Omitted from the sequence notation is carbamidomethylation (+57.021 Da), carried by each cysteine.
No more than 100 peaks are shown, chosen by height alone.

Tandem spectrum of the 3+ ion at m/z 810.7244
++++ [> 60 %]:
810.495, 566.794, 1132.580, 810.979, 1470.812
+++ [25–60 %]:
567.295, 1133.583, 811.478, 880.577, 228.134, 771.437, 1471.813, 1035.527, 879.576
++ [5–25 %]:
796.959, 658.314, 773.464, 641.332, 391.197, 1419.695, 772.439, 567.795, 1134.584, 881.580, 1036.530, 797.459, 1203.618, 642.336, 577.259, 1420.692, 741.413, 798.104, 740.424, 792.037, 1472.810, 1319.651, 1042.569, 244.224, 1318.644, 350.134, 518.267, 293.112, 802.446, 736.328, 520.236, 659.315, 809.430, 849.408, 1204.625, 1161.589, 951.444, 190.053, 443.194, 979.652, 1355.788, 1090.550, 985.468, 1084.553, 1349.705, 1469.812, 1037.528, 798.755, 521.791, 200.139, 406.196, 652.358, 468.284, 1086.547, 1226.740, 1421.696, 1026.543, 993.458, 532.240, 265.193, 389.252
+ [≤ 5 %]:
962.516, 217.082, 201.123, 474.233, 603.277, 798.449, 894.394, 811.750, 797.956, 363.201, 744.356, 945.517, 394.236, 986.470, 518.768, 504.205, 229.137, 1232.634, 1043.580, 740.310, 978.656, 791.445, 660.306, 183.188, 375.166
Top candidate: (+43.01)-ALYEGYATVTDAPPECFLTLR (prob. 0.99)
Calculated mass: 2429.1573 Da
Error: -2.4 ppm
Intensity explained: 40%
Bond coverage: 10 of 20
From protein: Dipeptidyl peptidase 3 (DPP3, Q9NY33)
Protein positions: 639-659
Precursor neutral mass: 2429.151 Da
Stretches of unproven order: A1-L2, Y6-V9, P14-L18, T19-R21
Labelled peaks:
* 389.252 = y(3) +TLR
* 1035.527 = y(8)
* 518.267 = y(8)^2
* 1132.580 = y(9) +P
* 566.794 = y(9)^2
* 1203.618 = y(10) +A
* 1318.644 = y(11) +D
* 1419.695 = y(12) +T
* 228.134 = b(2) +(+43.01)-AL
* 391.197 = b(3) +Y
* 520.236 = b(4) +E
* 577.259 = b(5) +G
* 894.394 = b(8)-H2O
* 993.458 = b(9)-H2O
* 200.139 = a(2)
* 363.201 = a(3)
* 350.134 = internal YEG
* 406.196 = internal LYE
* 229.137 = b(2) isotope
* 518.768 = y(8)^2 isotope
* 567.295 = y(9)^2 isotope
* 567.795 = y(9)^2 2nd isotope
* 1036.530 = y(8) isotope
* 1037.528 = y(8) 2nd isotope
* 1133.583 = y(9) isotope
* 1134.584 = y(9) 2nd isotope
* 1204.625 = y(10) isotope
* 1319.651 = y(11) isotope
* 1420.692 = y(12) isotope
* 1421.696 = y(12) 2nd isotope

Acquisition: Source organism: Homo sapiens. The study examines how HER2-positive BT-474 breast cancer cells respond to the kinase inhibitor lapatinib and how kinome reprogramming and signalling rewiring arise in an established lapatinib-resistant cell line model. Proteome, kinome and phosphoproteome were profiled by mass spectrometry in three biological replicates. Recorded for this sample: strain: BT-474; material: cultured breast cancer cells; extract: full proteome, hydrophilic strong anion exchange fractionation; fraction: 20. The protein sample was treated with trypsin for digestion. Fragmented by HCD.